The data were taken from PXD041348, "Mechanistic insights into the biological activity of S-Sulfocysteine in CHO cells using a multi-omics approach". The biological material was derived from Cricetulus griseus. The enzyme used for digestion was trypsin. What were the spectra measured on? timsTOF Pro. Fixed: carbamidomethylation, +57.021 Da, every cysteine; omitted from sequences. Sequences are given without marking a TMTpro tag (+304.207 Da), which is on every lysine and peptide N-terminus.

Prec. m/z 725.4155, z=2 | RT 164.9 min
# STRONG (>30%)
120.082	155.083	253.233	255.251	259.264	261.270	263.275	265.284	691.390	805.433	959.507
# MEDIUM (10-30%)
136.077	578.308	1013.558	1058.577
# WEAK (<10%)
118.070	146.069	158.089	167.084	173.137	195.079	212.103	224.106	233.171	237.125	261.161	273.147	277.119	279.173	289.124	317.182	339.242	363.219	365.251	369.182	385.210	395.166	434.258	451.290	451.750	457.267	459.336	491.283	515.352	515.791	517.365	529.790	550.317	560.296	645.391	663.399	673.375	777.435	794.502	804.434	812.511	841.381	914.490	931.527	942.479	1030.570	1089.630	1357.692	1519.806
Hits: {"EGSLNPGVIFL": 0.99}
Mods: only the fixed ones
Molecular formula: C61[13C]7H109N13[15N]2O19
Error: -2.4 ppm
Matched intensity: 43%
Cleavages seen: 8 of 10
Taxon: Cricetulus griseus
Precursor neutral mass: 1448.816 Da
Stretches of unproven order: P6-G7, F10-L11
Peaks accounted for:
mz,ion
120.082,imm. F
212.103,int. NP
261.161,y2-H2O
279.173,y2
434.258,b1
491.283,b2
550.317,a3
560.296,b3-H2O
578.308,b3
645.391,y6
663.399,a4
673.375,b4-H2O
691.390,b4
777.435,a5
805.433,b5
942.479,b7-NH3
959.507,b7
1058.577,b8